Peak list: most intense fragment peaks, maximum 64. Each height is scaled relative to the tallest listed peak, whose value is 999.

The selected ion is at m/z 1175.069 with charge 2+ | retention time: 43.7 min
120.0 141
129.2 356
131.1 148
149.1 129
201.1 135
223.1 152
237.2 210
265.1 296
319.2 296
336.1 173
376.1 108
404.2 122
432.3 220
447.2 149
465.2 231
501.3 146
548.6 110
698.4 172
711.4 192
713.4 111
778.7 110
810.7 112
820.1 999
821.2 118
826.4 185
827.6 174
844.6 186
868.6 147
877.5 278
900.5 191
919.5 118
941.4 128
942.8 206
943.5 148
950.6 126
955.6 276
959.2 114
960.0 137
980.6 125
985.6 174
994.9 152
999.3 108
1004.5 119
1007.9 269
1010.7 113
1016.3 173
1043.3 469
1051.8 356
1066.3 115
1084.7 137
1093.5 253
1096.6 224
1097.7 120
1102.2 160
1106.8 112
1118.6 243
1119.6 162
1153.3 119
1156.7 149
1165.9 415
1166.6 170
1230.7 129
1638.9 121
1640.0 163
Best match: TYAEMDPTTAALEKEHEAITK 99%
Modifications: none
Chemical formula: C101H161N25O37S
Theoretical neutral mass: 2348.1206 Da
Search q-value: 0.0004
Protein match: Histone acetyltransferase KAT8 (KAT8, Q9H7Z6)
Position in protein: 155-175
Precursor neutral mass: 2348.123 Da
What each peak is: 129.2 = y1-H2O, 237.2 = a2, 265.1 = b2, 336.1 = b3, 432.3 = y4, 447.2 = b4-H2O, 465.2 = b4, 698.4 = y6, 711.4 = b6, 820.1 = y15++, 826.4 = b15++, 877.5 = y16++, 955.6 = y8, 1007.9 = y18++, 1010.7 = b9, 1043.3 = y19++, 1051.8 = b19++, 1084.7 = y9, 1102.2 = b20++, 1165.9 = precursor-H2O++, 1638.9 = y15

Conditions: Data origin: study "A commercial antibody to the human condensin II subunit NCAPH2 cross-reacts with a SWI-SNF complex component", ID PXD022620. Sample species: Homo sapiens. Sample details: extract: on-bead tryptic digest of immunoprecipitate; method: Orbitrap Fusion. Protease used: trypsin. Fragmentation mode: HCD. Fragment m/z values are accurate only to about 0.5.